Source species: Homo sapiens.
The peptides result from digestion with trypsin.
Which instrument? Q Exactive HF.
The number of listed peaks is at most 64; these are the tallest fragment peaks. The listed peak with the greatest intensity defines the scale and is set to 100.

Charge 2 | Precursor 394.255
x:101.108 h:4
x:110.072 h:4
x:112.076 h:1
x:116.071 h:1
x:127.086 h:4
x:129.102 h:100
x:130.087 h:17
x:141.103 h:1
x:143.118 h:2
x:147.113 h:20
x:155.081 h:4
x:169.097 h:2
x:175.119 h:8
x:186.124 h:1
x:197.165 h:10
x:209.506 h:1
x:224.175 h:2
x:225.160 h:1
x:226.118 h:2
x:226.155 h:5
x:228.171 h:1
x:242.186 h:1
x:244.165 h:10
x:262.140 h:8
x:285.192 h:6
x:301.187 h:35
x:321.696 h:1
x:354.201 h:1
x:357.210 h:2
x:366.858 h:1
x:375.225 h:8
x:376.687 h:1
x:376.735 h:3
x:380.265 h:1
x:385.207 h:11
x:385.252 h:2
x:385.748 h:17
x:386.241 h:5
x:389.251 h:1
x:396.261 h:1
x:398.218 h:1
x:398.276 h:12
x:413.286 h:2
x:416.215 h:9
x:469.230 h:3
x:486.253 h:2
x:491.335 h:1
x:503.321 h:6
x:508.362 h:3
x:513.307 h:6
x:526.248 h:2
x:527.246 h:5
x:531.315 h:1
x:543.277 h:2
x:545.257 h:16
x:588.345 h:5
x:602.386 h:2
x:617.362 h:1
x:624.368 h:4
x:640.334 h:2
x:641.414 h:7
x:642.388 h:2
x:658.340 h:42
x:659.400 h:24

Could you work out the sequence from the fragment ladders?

Given a precursor m/z of 394.255 and a charge of 2+, the neutral mass equals 786.495 Da.

Starting from water plus a proton (19.018), the y series reads from the C-terminus:
y1 147.113: +128.095 = K
y2 262.140: +115.027 = D
y3 375.225: +113.085 = L/I
y4 503.321: +128.096 = K
y5 602.386: +99.065 = V
y6 659.400: +57.014 = G
Last y ion to MH+: 128.10 = K

b series | from N-terminus | start H+ (1.007):
b2 186.124: +185.117 = possibly G + K (order not shown)
b3 285.192: +99.068 = V
b4 413.286: +128.094 = K
How far from the last b ion to MH+ minus water? 356.21 = an unread stretch

The peptide that matches is KGVKIDK, with a calculated mass of 786.496 Da. Caveat: nothing in these steps tells L from I.

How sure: 99%
Peak annotations: 101.108 a1; 129.102 y1-18; 130.087 y1-17; 147.113 y1; 169.097 b2-17; 186.124 b2; 262.140 y2; 285.192 b3; 321.696 y6-17^2; 357.210 y3-18; 375.225 y3; 385.252 p-18^2; 385.748 p-17^2; 396.261 b4-17; 398.276 internal GVKI; 413.286 b4; 503.321 y4; 508.362 b5-18; 602.386 y5; 624.368 b6-17; 642.388 y6-17; 659.400 y6